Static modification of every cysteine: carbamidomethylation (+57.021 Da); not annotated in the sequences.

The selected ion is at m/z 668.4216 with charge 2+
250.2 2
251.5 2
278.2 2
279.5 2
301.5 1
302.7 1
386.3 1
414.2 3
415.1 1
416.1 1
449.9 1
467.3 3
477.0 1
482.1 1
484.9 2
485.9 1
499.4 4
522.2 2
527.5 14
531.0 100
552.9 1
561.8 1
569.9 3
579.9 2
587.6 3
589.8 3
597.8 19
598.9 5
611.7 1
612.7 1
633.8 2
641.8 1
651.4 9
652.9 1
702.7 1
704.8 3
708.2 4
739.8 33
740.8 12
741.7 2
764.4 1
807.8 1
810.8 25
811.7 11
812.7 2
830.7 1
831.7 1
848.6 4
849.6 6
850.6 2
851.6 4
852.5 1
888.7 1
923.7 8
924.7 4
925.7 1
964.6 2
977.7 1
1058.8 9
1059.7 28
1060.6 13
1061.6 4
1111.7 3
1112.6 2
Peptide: LADLLAPLGLAIR [very high, 98%]
Mods: none
Theoretical neutral mass: 1334.8286 Da
Explained intensity: 30%
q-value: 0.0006
Source protein: OTU domain-containing protein (CHLRE_01g028550v5, A0A2K3E6J5)
Position in protein: 217-229
Neutral mass: 1334.829 Da
What each peak is:
250.2 2 ?
251.5 2 ?
278.2 2 ?
279.5 2 ?
301.5 1 ?
302.7 1 ?
386.3 1 ?
414.2 3 ?
415.1 1 ?
416.1 1 ?
449.9 1 ?
467.3 3 ?
477.0 1 ?
482.1 1 ?
484.9 2 ?
485.9 1 ?
499.4 4 ?
522.2 2 ?
527.5 14 ?
531.0 100 ?
552.9 1 ?
561.8 1 ?
569.9 3 ?
579.9 2 ?
587.6 3 ?
589.8 3 ?
597.8 19 b6
598.9 5 b6 M+1
611.7 1 ?
612.7 1 ?
633.8 2 ?
641.8 1 ?
651.4 9 ?
652.9 1 ?
702.7 1 ?
704.8 3 ?
708.2 4 ?
739.8 33 y7
740.8 12 y7 M+1
741.7 2 ?
764.4 1 ?
807.8 1 ?
810.8 25 y8
811.7 11 y8 M+1
812.7 2 ?
830.7 1 ?
831.7 1 ?
848.6 4 ?
849.6 6 ?
850.6 2 ?
851.6 4 ?
852.5 1 ?
888.7 1 ?
923.7 8 y9
924.7 4 y9 M+1
925.7 1 ?
964.6 2 ?
977.7 1 ?
1058.8 9 ?
1059.7 28 ?
1060.6 13 ?
1061.6 4 ?
1111.7 3 ?
1112.6 2 ?

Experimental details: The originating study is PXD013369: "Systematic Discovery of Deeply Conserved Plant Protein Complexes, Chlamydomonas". Sample: Chlamydomonas reinhardtii. Sample conditions: run type: fraction series; material: whole cells; fraction: 50. Protein cleavage by trypsin. The fragmentation method was CID. Fragment masses are of low resolution, good to about 0.5 m/z.